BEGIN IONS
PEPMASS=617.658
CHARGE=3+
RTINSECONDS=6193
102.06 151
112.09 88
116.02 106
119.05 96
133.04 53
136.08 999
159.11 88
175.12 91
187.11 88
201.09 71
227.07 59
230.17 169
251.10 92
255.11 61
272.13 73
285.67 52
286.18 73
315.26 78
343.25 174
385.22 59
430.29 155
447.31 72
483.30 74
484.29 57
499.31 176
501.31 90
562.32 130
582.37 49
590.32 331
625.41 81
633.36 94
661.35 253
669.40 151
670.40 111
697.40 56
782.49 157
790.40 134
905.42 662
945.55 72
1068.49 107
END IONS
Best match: (+229.16)-LSC(+57.02)AEDYLSVVLN(-17.03)R (medium, 75%)
Observed mass: 1849.952 Da
Peak labels:
- 175.12: y1
- 272.13: y2
- 385.22: y3
- 484.29: y4
- 670.40: y6
- 343.25: b1
- 430.29: b2
- 590.32: b3
- 661.35: b4
- 790.40: b5
- 905.42: b6
- 1068.49: b7
- 255.11: y2-NH3
- 315.26: a1
- 562.32: a3
- 633.36: a4
- 159.11: int(SV-CO)
- 187.11: int(SV)
- 201.09: int(AE)
- 286.18: int(SVV)
- 102.06: imm. E
- 112.09: imm. R-NH3
- 133.04: imm. C(cam)
- 136.08: imm. Y
- 230.17: intact tag

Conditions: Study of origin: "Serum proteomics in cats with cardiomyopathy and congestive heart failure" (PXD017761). Source organism: Felis catus. The protease here was trypsin. Instrument | Q Exactive.